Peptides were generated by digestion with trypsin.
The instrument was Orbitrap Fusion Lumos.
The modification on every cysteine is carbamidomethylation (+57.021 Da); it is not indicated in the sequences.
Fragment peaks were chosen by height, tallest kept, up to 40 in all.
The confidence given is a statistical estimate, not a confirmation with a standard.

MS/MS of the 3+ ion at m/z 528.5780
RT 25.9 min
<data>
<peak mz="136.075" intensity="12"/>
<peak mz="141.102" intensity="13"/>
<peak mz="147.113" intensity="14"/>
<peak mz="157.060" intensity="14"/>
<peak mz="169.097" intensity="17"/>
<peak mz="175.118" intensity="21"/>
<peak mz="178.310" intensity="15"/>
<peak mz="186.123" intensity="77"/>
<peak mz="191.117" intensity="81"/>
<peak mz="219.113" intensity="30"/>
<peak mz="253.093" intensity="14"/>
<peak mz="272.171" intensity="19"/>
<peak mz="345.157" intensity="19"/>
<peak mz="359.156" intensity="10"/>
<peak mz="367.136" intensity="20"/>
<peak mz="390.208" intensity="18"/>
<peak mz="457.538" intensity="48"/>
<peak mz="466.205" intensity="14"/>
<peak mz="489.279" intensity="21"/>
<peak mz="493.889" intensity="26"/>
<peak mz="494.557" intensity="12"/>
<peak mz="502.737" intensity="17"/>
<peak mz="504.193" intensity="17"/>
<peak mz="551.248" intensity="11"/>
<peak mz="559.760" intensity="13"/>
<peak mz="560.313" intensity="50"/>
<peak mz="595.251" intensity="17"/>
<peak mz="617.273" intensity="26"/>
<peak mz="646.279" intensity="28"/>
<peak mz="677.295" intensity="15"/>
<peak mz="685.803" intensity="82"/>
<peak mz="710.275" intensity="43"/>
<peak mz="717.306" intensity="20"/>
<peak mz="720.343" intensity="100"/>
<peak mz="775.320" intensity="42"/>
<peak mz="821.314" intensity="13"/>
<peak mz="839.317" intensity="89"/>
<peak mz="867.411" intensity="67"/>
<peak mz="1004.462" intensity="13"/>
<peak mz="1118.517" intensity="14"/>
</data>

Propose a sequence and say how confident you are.
NVHDNHFCAVNTR
How sure: 99%
Next best: nothing close

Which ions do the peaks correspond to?
720.343 = y6 | 685.803 = y11²⁺ | 186.123 = a2 | 867.411 = y7 | 560.313 = y5 | 457.538 = y11³⁺ | 617.273 = y10²⁺ | 489.279 = y4 | 175.118 = y1 | 717.306 = b6 | 367.136 = internal HDN | 390.208 = y3 | 504.193 = b8-NH3²⁺ | 502.737 = y8²⁺ | 677.295 = y11-NH3²⁺ | 253.093 = internal HD | 466.205 = b4 | 1118.517 = y9 | 559.760 = y9²⁺ | 1004.462 = y8 | 551.248 = y9-NH3²⁺ | 359.156 = b6²⁺